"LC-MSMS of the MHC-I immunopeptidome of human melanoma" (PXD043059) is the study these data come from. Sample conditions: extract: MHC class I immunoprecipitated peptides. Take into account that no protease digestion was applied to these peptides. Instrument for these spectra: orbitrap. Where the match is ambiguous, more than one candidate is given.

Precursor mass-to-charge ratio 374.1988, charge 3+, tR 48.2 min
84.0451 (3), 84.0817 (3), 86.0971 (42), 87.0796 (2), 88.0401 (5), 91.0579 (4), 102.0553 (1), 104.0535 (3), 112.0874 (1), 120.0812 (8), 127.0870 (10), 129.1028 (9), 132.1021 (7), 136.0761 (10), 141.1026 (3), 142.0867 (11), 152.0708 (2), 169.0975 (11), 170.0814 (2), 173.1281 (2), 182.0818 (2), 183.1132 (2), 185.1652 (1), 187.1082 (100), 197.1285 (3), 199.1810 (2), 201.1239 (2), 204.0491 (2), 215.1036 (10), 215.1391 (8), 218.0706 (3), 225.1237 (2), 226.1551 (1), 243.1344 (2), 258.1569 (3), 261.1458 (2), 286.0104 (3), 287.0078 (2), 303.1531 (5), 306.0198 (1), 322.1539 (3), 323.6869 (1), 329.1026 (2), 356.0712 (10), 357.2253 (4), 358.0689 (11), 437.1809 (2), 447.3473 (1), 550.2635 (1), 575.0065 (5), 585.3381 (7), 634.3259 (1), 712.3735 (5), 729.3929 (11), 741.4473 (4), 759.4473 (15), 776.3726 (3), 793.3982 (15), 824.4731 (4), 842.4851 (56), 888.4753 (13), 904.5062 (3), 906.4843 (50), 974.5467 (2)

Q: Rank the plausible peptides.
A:
#1 DVISRIDRM(+15.99): very high

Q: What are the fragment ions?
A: 187.1082 a2 | 842.4851 y7-64 | 906.4843 y7 | 86.0971 imm L/I | 793.3982 y6 | 888.4753 y7-18 | 215.1036 b2 | 88.0401 a1 | 357.2253 int. ISR | 322.1539 y2 | 776.3726 y6-17 | 104.0535 imm M | 258.1569 y2-64 | 183.1132 int. IS-18 | 201.1239 int. IS | 173.1281 int. IS-28 | 437.1809 y3 | 550.2635 y4 | 112.0874 imm R-17 | 102.0553 y1-64

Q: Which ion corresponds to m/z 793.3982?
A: m/z 793.3982 is due to y6, that is, the last 6 residues (SRIDRM), charge 1+.

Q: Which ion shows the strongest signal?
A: mz=187.1082; ion=a2; description=the first 2 residues (DV), charge 1+, minus CO